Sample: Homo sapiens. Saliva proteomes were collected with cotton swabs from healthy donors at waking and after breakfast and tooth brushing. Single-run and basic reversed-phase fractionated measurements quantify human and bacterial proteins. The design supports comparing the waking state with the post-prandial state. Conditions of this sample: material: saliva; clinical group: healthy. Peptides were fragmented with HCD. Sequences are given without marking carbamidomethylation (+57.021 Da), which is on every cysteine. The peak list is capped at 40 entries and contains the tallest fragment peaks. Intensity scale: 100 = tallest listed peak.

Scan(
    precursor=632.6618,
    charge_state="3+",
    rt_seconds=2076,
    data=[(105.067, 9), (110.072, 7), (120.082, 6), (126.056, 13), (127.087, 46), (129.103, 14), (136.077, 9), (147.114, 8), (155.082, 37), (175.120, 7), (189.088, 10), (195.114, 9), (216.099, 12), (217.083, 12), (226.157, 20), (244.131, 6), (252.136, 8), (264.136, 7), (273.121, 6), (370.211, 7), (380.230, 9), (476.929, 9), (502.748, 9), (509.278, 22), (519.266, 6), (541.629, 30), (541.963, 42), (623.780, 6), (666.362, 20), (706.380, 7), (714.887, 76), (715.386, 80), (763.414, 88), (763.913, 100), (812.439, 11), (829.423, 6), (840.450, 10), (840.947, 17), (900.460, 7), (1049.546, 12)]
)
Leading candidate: SQ(+0.98)GPPPPGKPQGPPPQGGSK
Certainty: 0.80
Other candidates: SQGPPPPGKPQGPPPQGGSK at M+1 0.05
Observed mass: 1894.964 Da
Ions assigned under the best match:
129.103	y(1)-H2O
147.114	y(1)
189.088	a(2)
217.083	b(2)
252.136	internal-GPP
380.230	internal-PPGK
541.629	y(17)+++
541.963	y(17)+++ isotope
666.362	y(14)++
706.380	y(15)-NH3++
714.887	y(15)++
715.386	y(15)++ isotope
763.414	y(16)++
763.913	y(16)++ isotope
829.423	b(9)-H2O
840.450	y(18)++
840.947	y(18)++ isotope
1049.546	y(11)